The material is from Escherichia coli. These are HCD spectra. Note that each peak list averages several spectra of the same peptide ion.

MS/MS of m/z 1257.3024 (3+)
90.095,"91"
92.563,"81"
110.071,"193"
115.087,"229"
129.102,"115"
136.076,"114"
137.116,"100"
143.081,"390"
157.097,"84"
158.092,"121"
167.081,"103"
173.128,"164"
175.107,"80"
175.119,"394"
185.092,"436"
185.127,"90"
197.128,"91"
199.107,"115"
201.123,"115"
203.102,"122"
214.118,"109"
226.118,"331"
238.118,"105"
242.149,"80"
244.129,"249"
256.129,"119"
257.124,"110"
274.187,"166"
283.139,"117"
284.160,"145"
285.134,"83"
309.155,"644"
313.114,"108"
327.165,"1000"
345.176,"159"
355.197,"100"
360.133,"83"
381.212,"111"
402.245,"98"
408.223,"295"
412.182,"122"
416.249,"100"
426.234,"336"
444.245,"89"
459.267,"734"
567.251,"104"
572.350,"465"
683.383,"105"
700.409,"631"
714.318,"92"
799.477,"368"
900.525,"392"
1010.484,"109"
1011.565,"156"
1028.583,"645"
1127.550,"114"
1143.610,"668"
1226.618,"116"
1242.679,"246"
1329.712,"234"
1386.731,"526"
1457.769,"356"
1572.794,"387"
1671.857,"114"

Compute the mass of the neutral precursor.
3768.885 Da, found by subtracting 1.00728 from the m/z and multiplying the difference by 3.

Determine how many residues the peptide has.
Length: 38 residues.

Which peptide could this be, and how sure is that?
AATTVNGGTVHFKGEVVNAACAVDAGSVDQTVQLGQVR
How sure: 0.99

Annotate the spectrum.
y1 at 175.12, y2 at 274.19, y3 at 402.25, y4 at 459.27, y5 at 572.35, y6 at 700.41, y7 at 799.48, y8 at 900.53, y9 at 1028.58, y10 at 1143.61, y11 at 1242.68, y12 at 1329.71, y13 at 1386.73, y14 at 1457.77, y15 at 1572.79, y16 at 1671.86, b2 at 143.08, b3 at 244.13, b4 at 345.18, b5 at 444.25, y1-17 at 158.09, y6-17 at 683.38, y9-17 at 1011.57, b3-18 at 226.12, b4-18 at 327.17, b5-18 at 426.23, a2 at 115.09, a5 at 416.25, int TV-28 at 173.13, int TT-28 at 175.11, int TT-18 at 185.09, int TV at 201.12, int TT at 203.10, int VN at 214.12, int QL at 242.15, int NAA at 257.12, int HF at 285.13, int NAAC at 360.13, immonium H at 110.07

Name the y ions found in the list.
y1, y2, y3, y4, y5, y6, y7, y8, y9, y10, y11, y12, y13, y14, y15 and y16.

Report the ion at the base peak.
m/z 327.165 is due to b4-18, that is, the first 4 residues (AATT), charge 1+ after loss of water.